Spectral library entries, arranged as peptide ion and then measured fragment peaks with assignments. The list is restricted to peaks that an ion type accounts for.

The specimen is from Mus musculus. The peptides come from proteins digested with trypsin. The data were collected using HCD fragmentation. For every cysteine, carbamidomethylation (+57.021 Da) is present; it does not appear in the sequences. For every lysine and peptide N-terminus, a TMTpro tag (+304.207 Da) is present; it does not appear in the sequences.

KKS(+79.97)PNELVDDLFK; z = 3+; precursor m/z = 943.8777
305.214 416 intact tag
451.319 696 y1
585.411 160 b2^2
598.387 435 y2
619.922 999 b3-98^2
711.470 461 y3
737.515 278 b1
789.990 162 b6-98^2
826.497 388 y4
846.533 216 b7-98^2
911.219 931 prec-98^3
941.524 370 y5
953.581 150 b9-98^2
1011.092 399 b10-98^2
1040.591 205 y6
1238.835 161 b3-98
1493.806 165 y10
Confidence in the match: high, 99%